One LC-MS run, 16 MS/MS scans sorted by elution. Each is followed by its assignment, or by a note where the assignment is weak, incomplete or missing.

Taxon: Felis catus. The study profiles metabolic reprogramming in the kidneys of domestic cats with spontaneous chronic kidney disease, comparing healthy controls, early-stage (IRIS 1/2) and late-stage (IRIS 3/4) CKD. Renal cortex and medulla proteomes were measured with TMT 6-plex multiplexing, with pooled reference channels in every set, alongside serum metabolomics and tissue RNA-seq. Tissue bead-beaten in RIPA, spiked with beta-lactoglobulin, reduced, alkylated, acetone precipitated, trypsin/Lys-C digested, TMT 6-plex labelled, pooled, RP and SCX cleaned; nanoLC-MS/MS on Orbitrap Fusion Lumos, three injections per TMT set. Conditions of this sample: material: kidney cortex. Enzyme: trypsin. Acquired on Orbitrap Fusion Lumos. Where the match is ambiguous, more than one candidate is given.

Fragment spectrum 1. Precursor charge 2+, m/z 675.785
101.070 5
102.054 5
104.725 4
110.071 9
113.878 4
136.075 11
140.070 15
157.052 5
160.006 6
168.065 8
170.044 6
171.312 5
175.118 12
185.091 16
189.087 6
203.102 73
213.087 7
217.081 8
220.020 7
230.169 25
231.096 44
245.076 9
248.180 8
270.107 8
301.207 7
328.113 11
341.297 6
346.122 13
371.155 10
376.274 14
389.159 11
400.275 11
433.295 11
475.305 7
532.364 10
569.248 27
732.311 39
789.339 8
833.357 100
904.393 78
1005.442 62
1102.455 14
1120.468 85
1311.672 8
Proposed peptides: none found

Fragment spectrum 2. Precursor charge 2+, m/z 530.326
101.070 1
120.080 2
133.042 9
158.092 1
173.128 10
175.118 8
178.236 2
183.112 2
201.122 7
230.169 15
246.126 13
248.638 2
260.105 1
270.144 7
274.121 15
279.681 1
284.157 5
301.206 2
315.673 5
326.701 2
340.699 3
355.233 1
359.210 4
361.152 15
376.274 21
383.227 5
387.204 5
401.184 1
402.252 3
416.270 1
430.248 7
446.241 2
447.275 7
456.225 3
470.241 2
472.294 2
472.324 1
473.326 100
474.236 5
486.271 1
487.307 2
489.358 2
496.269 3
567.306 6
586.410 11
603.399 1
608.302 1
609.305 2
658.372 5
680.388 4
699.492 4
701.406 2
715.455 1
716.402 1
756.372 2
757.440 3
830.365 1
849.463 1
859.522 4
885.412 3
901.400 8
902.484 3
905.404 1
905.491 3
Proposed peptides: unknown

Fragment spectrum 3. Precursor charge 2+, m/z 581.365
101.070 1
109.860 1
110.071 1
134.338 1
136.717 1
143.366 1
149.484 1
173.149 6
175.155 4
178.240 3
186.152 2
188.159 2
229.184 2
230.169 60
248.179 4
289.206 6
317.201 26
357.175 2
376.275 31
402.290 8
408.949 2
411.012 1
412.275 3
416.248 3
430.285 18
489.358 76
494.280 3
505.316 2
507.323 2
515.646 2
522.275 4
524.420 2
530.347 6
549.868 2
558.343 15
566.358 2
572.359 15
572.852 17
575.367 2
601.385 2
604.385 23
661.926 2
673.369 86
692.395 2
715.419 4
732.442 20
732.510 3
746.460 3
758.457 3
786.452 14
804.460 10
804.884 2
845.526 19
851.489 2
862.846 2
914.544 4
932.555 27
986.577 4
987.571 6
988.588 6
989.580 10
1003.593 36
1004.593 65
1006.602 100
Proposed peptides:
- [TMT6plex]-SIGAVEK[TMT6plex] (60%)
Peak labels: [(376.275, "y1"), (505.316, "y2"), (604.385, "y3"), (732.442, "y5"), (845.526, "y6"), (317.201, "b1"), (430.285, "b2"), (558.343, "b4"), (786.452, "b6"), (715.419, "y5-NH3"), (412.275, "b2-H2O"), (289.206, "a1"), (402.290, "a2"), (530.347, "a4"), (758.457, "a6"), (572.359, "parent-H2O++"), (572.852, "parent-NH3++"), (357.175, "int. GAVE"), (230.169, "intact tag")]

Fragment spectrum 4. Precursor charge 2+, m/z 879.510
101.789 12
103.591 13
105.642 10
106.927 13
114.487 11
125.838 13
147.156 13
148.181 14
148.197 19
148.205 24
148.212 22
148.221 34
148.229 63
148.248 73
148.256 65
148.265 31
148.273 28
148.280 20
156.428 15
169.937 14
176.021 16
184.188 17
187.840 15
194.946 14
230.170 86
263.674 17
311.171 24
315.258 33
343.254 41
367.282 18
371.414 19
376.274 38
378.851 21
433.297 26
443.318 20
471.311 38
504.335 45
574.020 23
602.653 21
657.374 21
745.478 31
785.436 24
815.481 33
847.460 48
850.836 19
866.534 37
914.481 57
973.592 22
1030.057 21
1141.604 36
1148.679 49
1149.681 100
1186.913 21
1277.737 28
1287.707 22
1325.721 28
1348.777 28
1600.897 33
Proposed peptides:
- [TMT6plex]-LQGEGAEVQLAGK[TMT6plex] (99%)
Elemental formula: C71[13C]8H134N18[15N]2O24; Theoretical neutral mass: 1757.0089 Da; Source protein: L-serine deaminase (SDSL, A0ABI7XTK5); Position in protein: 119-131; Residues whose order the peaks leave open: G3-E4, G5-A6
Peak labels: [(376.274, "y1"), (433.297, "y2"), (504.335, "y3"), (745.478, "y5"), (973.592, "y7"), (1287.707, "y11"), (343.254, "b1"), (471.311, "b2"), (657.374, "b4"), (785.436, "b6"), (914.481, "b7"), (1141.604, "b9"), (1325.721, "b11"), (315.258, "a1"), (443.318, "a2"), (230.170, "intact tag")]

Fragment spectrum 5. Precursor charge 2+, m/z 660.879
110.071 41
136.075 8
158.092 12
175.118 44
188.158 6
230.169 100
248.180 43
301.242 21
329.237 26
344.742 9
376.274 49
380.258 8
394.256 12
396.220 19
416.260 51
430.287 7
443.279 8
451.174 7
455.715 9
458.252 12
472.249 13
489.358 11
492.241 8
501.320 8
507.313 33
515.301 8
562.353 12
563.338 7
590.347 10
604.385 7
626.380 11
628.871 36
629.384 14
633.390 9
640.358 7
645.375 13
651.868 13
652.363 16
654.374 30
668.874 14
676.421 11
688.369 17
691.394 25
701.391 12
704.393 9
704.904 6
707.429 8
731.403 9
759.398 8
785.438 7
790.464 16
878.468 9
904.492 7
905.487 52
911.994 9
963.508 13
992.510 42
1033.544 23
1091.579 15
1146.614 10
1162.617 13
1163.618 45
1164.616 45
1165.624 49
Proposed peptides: no confident match

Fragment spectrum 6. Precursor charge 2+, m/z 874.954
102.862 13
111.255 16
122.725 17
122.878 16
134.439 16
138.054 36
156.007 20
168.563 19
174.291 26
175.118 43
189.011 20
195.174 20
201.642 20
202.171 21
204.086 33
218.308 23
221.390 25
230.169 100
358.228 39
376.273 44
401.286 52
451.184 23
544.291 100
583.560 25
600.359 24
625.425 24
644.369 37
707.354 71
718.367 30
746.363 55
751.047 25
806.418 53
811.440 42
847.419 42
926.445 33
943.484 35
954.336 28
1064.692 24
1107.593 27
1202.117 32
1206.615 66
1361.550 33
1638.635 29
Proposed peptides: none found

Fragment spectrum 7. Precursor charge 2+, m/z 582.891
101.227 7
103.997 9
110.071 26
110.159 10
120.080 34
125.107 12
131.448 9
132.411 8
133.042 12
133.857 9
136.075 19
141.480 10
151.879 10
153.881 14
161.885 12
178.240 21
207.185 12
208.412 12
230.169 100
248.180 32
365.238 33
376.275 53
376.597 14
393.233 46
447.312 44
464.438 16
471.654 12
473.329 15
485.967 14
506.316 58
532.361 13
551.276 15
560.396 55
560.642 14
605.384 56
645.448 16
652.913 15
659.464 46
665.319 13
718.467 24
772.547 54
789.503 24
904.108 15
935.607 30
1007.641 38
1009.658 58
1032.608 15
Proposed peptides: unidentified

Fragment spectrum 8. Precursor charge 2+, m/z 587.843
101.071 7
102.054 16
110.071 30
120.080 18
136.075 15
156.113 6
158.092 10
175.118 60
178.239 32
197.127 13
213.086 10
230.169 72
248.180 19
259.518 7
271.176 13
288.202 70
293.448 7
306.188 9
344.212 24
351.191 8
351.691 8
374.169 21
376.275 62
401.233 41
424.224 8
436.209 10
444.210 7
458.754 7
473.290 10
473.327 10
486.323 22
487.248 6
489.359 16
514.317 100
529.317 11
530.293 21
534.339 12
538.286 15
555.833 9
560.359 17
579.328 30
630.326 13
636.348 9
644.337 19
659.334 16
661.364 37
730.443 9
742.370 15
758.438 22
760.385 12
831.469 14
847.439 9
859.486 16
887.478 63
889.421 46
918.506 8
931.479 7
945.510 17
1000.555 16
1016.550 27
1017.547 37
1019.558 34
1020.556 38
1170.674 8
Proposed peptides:
- [TMT6plex]-NPFGIEIR (35%)
Peak labels: [(175.118, "y1"), (288.202, "y2"), (831.469, "y7"), (344.212, "b1"), (758.438, "b5"), (887.478, "b6"), (1000.555, "b7"), (158.092, "y1-NH3"), (271.176, "y2-NH3"), (730.443, "a5"), (859.486, "a6"), (579.328, "parent-NH3++"), (102.054, "immonium E"), (120.080, "immonium F"), (230.169, "intact tag")]

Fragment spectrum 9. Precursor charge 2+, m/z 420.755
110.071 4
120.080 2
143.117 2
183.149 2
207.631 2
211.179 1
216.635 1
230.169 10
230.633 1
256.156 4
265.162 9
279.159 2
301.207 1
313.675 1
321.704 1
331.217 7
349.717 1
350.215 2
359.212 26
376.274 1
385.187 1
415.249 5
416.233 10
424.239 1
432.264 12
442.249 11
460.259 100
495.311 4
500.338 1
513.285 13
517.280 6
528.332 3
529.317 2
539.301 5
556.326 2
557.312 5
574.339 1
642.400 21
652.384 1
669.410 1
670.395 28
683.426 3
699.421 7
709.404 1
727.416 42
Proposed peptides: not identified

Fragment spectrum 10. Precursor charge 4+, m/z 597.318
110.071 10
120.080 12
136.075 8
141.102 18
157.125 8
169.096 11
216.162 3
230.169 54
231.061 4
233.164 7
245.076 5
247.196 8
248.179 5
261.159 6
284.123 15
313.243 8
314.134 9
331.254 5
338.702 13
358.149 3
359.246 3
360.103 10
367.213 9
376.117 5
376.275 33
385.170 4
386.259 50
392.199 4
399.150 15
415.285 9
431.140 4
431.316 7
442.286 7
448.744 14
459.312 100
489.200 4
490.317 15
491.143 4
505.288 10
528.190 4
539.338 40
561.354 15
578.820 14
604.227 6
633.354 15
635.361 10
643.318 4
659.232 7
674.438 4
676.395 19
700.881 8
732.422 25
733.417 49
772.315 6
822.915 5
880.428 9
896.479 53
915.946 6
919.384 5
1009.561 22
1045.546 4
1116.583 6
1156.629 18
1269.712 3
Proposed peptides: no reliable match

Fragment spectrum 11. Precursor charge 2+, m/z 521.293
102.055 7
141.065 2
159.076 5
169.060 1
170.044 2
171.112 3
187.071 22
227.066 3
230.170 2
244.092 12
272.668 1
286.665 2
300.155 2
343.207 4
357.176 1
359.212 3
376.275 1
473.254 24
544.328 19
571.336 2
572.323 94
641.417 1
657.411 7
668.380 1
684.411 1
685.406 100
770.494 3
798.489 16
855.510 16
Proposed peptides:
- [Acetyl]-GSGIPDPK[TMT6plex] (45%)
- [Acetyl]-GSGPIDPK[TMT6plex] (5%)
Peak labels for the first candidate: [(376.275, "y1"), (685.406, "y4"), (343.207, "y4++"), (798.489, "y5"), (855.510, "y6"), (187.071, "b2"), (244.092, "b3"), (357.176, "b4"), (668.380, "y4-NH3"), (169.060, "b2-H2O"), (159.076, "a2"), (171.112, "int. GI"), (230.170, "intact tag")]

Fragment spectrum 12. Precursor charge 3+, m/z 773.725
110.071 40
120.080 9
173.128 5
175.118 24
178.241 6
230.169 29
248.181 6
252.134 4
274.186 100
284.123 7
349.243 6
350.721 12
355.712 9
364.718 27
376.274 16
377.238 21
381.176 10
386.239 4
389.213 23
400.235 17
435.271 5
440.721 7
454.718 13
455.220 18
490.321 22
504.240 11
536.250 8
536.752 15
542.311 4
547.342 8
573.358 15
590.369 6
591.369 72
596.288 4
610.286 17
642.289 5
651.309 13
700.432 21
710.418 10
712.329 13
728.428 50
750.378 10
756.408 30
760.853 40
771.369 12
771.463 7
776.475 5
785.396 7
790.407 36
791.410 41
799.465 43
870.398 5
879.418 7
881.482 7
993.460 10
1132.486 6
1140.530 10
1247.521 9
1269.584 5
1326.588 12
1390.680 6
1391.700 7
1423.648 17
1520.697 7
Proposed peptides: unassigned

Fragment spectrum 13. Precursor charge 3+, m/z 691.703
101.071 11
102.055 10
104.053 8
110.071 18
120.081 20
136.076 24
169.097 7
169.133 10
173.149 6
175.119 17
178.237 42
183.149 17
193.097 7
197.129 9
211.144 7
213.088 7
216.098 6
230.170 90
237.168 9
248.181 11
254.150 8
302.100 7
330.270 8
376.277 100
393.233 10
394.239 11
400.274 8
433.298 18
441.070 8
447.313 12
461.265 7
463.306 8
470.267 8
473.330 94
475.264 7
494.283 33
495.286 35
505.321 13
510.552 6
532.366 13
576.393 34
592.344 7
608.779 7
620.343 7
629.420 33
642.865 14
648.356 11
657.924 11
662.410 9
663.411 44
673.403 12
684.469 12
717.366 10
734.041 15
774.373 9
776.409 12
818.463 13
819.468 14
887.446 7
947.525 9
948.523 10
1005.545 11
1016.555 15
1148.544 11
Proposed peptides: unknown

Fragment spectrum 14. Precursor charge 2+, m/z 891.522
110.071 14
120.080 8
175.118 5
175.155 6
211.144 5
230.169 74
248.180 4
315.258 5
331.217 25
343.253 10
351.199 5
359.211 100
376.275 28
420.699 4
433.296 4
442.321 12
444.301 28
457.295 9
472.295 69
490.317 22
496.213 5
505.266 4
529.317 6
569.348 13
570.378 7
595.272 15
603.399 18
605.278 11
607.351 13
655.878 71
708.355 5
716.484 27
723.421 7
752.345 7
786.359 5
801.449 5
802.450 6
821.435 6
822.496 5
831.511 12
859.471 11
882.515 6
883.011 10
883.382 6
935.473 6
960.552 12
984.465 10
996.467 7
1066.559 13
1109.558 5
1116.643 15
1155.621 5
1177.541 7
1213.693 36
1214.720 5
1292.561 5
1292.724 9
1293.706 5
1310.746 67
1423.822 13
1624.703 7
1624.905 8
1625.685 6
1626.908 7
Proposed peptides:
- [TMT6plex]-ELPPGVEDLLNK[TMT6plex] (99%)
Elemental formula: C75[13C]8H138N16[15N]2O24; Theoretical neutral mass: 1781.0340 Da; Source protein: Major vault protein (MVP, A0ABI7ZBV4); Position in protein: 418-429; Residues whose order the peaks leave open: none
Peak labels: [(376.275, "y1"), (490.317, "y2"), (603.399, "y3"), (716.484, "y4"), (831.511, "y5"), (960.552, "y6"), (1116.643, "y8"), (1213.693, "y9"), (607.351, "y9++"), (1310.746, "y10"), (655.878, "y10++"), (1423.822, "y11"), (359.211, "b1"), (472.295, "b2"), (569.348, "b3"), (723.421, "b5"), (822.496, "b6"), (1066.559, "b8"), (1292.724, "b10"), (331.217, "a1"), (444.301, "a2"), (882.515, "parent-H2O++"), (883.011, "parent-NH3++"), (211.144, "int. LP"), (351.199, "int. PPGV"), (595.272, "int. PPGVED"), (230.169, "intact tag")]

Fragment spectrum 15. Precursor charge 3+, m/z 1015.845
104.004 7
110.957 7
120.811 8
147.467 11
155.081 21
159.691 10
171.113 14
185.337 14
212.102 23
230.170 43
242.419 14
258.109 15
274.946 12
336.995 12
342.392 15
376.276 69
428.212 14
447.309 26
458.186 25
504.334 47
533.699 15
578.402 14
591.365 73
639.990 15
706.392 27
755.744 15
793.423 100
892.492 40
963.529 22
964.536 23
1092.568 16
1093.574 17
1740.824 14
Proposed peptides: none found

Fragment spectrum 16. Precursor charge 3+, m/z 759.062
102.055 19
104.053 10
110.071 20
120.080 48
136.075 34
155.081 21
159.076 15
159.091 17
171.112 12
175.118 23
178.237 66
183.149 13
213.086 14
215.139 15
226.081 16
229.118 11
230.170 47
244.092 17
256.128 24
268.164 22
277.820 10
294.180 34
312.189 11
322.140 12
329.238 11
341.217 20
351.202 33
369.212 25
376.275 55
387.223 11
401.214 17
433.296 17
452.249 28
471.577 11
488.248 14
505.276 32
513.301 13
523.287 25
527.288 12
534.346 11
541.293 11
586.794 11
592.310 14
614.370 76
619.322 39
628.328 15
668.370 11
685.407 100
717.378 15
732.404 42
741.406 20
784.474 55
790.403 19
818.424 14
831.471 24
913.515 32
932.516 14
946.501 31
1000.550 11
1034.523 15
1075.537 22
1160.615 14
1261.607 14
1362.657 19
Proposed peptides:
- [TMT6plex]-VVADAVETGEEDVIMEALR (99%)
Elemental formula: C94[13C]4H164N23[15N]O35S; Theoretical neutral mass: 2274.1616 Da; Source protein: Synembryn (RIC8A, A0ABI7W4X4); Position in protein: 83-101; Residues whose order the peaks leave open: V2-D4, G9-E10, M15-L18
Peak labels: [(175.118, "y1"), (619.322, "y5"), (732.404, "y6"), (831.471, "y7"), (946.501, "y8"), (1075.537, "y9"), (1261.607, "y11"), (1362.657, "y12"), (329.238, "b1"), (614.370, "b4"), (685.407, "b5"), (784.474, "b6"), (913.515, "b7"), (102.055, "immonium E"), (104.053, "immonium M"), (230.170, "intact tag")]